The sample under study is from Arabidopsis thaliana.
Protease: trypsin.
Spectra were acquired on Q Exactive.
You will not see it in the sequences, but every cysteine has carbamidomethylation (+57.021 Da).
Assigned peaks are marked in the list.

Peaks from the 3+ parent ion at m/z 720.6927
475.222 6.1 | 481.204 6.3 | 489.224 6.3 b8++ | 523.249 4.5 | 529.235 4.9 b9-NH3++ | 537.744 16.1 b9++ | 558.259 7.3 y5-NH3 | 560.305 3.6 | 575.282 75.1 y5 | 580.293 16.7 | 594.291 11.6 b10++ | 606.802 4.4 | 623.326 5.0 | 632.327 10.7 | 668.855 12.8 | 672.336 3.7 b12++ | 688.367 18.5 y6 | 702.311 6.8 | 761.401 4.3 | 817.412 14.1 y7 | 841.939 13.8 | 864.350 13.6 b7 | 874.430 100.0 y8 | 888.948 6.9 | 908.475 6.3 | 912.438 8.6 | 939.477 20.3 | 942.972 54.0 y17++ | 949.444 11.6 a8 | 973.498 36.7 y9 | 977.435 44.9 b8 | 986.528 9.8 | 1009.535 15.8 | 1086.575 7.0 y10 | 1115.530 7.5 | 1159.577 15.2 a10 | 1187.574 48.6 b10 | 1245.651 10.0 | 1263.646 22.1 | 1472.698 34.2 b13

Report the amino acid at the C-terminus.
Arginine (R)

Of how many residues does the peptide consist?
The peptide has 19 residues.

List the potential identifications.
#1 FQSDDRDLPLVGEIPSSER: very strong

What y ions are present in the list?
y5, y6, y7, y8, y9, y10 and y17.

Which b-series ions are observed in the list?
b7, b8, b9, b10, b12 and b13.